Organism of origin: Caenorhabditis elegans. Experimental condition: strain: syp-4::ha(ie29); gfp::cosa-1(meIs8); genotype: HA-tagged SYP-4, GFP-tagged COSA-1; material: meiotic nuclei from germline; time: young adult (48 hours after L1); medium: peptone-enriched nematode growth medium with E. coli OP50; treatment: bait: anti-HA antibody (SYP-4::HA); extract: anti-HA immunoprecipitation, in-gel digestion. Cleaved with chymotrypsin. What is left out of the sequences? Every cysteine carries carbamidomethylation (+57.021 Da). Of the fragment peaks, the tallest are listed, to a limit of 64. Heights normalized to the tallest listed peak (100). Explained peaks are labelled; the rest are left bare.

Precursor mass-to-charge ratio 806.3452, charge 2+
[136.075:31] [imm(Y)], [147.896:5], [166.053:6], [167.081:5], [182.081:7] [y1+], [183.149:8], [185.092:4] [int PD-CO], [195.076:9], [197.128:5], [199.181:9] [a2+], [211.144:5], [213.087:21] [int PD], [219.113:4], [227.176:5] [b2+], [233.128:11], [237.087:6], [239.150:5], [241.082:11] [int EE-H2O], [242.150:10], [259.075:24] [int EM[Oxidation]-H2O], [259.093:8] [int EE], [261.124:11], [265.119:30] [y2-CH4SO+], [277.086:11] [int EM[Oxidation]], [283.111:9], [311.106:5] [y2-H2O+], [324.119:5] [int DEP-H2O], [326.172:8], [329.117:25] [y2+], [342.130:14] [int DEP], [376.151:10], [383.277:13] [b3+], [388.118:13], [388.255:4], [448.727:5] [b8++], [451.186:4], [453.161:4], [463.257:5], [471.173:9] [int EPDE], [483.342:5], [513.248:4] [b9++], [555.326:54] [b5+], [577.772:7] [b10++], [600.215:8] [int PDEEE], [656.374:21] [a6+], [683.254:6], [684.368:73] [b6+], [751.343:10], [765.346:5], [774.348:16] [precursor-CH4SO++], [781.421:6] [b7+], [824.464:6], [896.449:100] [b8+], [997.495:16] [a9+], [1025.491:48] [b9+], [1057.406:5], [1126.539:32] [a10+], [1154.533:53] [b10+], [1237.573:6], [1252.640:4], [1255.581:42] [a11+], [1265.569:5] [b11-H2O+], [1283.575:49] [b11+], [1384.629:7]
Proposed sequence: IIRGDEPDEEEM[Oxidation]Y
Match confidence: 0.99
Close rivals: none in contention
Modified residues: oxidation on M12
Mass error: -0.7 ppm
Peptide ends: one end was not made by the enzyme
Order taken from the database: G4-D5